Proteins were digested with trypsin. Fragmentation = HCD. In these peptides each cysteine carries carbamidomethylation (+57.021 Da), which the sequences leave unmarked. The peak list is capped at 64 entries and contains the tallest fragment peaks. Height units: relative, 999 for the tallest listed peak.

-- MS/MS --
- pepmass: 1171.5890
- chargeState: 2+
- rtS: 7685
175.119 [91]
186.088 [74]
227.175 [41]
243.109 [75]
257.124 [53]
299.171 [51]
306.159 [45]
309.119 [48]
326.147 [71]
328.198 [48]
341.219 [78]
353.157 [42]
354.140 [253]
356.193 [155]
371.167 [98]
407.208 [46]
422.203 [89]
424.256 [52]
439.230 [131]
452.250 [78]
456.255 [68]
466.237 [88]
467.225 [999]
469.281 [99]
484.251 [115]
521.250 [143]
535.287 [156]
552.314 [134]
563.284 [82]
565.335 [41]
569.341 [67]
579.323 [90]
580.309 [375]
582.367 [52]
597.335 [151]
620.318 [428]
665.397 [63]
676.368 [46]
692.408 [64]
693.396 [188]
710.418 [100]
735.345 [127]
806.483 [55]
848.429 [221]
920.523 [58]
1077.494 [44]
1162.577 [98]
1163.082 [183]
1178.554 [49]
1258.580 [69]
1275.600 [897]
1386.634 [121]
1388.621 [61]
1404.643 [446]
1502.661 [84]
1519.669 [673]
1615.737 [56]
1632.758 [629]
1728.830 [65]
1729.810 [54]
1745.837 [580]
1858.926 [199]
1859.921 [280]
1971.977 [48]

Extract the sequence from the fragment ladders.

With m/z 1171.5890 and charge 2+, the precursor has a neutral mass of 2341.163 Da.

Beginning at water plus a proton (19.018), read the y ions from the C-terminus:
y1 175.119: +156.101 = R
y2 306.159: +131.040 = M
y3 407.208: +101.049 = T
y4 521.250: +114.042 = N
y5 620.318: +99.068 = V
y6 735.345: +115.027 = D
y7 848.429: +113.084 = L/I
y9 1077.494: +229.065 = a gap consistent with D + N
y10 1178.554: +101.060 = T
y11 1275.600: +97.046 = P
y12 1404.643: +129.043 = E
y13 1519.669: +115.026 = D
y14 1632.758: +113.089 = L/I
y15 1745.837: +113.079 = L/I
y16 1858.926: +113.089 = L/I
Last y ion to MH+: 483.24 = an unresolved gap

The b ions, taken from the N-terminus, build up from a proton (1.007):
b2 186.088: +185.081 = a gap consistent with A + N, or G + Q
b3 257.124: +71.036 = A
b4 371.167: +114.043 = N
b5 484.251: +113.084 = L/I
b6 597.335: +113.084 = L/I
b7 710.418: +113.083 = L/I

Putting the steps together: [185.081]ANLLLLDEPT[229.065]LDVNTMR. This is not a full sequence. L = Leu or Ile.

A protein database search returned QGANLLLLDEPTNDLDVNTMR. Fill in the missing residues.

- QG: calculated 185.080, observed 185.081
- ND: calculated 229.070, observed 229.065
Peptide mass: 2341.158 Da (calculated).

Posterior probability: 99%
Matched peaks:
m/z 467.225: b(5)-NH3
m/z 1275.600: y(11)
m/z 1519.669: y(13)
m/z 1632.758: y(14)
m/z 1745.837: y(15)
m/z 1404.643: y(12)
m/z 620.318: y(5)
m/z 580.309: b(6)-NH3
m/z 1859.921: y(16) M+1
m/z 354.140: b(4)-NH3
m/z 848.429: y(7)
m/z 1858.926: y(16)
m/z 693.396: b(7)-NH3
m/z 1163.082: prec-NH3²⁺
m/z 356.193: int GANL
m/z 597.335: b(6)
m/z 521.250: y(4)
m/z 735.345: y(6)
m/z 1386.634: y(12)-H2O
m/z 484.251: b(5)
m/z 710.418: b(7)
m/z 1162.577: prec-H2O²⁺
m/z 371.167: b(4)
m/z 175.119: y(1)
m/z 579.323: b(6)-H2O
m/z 466.237: b(5)-H2O
m/z 341.219: int NLL
m/z 243.109: int GAN
m/z 186.088: b(2)
m/z 1258.580: y(11)-NH3
m/z 456.255: a(5)
m/z 569.341: a(6)
m/z 692.408: b(7)-H2O
m/z 920.523: b(9)-H2O
m/z 1615.737: y(14)-NH3
m/z 806.483: b(8)-NH3
m/z 257.124: b(3)
m/z 299.171: int ANL
m/z 1178.554: y(10)
m/z 407.208: y(3)
m/z 306.159: y(2)
m/z 1077.494: y(9)
m/z 353.157: b(4)-H2O
m/z 227.175: int LL